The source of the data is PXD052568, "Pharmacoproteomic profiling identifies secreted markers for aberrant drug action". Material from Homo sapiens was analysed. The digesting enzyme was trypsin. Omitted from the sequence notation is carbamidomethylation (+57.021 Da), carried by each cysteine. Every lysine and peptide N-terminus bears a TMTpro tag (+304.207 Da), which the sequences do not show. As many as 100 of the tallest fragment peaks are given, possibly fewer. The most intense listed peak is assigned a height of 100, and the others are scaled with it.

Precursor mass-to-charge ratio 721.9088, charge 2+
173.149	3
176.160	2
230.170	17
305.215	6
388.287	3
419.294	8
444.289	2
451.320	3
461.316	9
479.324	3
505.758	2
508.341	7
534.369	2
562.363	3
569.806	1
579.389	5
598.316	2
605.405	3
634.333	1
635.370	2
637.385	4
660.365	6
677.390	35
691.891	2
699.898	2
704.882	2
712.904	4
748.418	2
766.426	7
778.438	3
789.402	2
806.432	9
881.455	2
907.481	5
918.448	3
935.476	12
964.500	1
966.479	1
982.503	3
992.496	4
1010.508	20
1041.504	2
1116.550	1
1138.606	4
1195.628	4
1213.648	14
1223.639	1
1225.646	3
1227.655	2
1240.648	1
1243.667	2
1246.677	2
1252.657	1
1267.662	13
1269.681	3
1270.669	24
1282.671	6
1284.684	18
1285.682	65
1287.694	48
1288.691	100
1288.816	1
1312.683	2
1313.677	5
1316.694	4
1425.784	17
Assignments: {"451.320": "y1", "508.341": "y2", "637.385": "y3", "766.426": "y4", "881.455": "y5", "982.503": "y6", "461.316": "b1", "562.363": "b2", "677.390": "b3", "806.432": "b4", "935.476": "b5", "992.496": "b6", "748.418": "y4-H2O", "964.500": "y6-H2O", "660.365": "b3-NH3", "789.402": "b4-NH3", "918.448": "b5-NH3", "534.369": "a2", "778.438": "a4", "907.481": "a5", "712.904": "precursor-H2O 2+", "305.215": "whole tag"}
Match: RTDEEGK
Conf.: 99%
Mods: only the fixed ones | Calculated mass: 1441.8022 Da | Precursor error: +0.6 ppm | Cleavages seen: 6 of 6 | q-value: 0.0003 | Source protein: Heterogeneous nuclear ribonucleoprotein U-like protein 1 (HNRNPUL1, Q9BUJ2) | Residues: 545-551 | Observed mass: 1441.803 Da